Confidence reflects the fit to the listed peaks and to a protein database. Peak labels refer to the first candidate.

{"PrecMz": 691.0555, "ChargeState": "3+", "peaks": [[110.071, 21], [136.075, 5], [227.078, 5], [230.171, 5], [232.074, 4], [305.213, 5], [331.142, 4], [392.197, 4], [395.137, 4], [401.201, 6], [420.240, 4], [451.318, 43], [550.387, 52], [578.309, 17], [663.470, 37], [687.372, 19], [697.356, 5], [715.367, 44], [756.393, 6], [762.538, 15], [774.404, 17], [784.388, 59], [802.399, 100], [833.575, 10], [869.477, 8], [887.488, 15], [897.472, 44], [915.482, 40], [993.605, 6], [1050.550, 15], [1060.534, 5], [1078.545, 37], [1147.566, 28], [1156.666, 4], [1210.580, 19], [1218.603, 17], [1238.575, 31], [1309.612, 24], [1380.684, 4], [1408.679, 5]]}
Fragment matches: no assignments
Proposed peptides: unknown
Neutral mass: 2070.145 Da

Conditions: The protein sample was treated with trypsin for digestion. Spectra were acquired on Orbitrap Exploris 480. Where isotope peaks gave a fragment's charge, it was converted to its singly charged m/z.